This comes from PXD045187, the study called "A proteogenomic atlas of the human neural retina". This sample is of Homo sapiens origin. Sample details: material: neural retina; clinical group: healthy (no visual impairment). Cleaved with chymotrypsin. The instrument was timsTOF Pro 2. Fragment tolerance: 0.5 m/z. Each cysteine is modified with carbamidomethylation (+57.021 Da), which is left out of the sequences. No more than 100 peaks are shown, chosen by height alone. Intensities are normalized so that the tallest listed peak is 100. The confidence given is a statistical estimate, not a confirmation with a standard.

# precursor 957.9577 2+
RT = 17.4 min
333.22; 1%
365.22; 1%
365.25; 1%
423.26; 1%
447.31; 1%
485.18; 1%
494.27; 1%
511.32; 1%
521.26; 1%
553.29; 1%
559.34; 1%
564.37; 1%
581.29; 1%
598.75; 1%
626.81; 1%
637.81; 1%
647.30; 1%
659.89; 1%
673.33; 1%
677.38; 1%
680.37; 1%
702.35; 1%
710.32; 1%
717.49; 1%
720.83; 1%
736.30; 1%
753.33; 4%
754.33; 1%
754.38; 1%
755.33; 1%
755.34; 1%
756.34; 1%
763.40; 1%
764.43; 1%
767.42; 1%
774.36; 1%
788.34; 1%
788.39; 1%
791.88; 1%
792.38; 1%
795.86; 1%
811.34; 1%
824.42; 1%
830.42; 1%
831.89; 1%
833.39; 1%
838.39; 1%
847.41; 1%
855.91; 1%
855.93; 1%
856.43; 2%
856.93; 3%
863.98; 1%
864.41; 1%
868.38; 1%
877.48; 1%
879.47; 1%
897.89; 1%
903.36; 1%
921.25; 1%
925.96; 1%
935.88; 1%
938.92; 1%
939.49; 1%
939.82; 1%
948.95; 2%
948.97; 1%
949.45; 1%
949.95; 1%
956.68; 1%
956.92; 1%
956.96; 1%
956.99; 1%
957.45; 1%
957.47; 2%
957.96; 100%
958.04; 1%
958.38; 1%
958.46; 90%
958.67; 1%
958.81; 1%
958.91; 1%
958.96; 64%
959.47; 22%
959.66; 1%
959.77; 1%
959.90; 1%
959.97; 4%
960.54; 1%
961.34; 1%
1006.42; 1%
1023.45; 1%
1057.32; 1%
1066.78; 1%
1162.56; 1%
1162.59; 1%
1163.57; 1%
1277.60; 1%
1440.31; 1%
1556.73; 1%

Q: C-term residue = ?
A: Tryptophan, W.

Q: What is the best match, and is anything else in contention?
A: HLNESGDPSSKSTEIKW
Estimated probability: 99%
Other possibilities: nothing close

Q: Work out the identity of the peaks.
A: 333.22 (y2); 365.22 (b3); 494.27 (b4); 553.29 (a5); 564.37 (b5-NH3); 581.29 (b5); 736.30 (b7-NH3); 753.33 (b7); 754.33 (b7+i); 763.40 (y6); 948.95 (precursor-H2O²⁺); 1006.42 (b10-H2O); 1162.56 (y10); 1277.60 (y11)

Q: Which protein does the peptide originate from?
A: Protein SET (SET, Q01105), residues 157 to 173.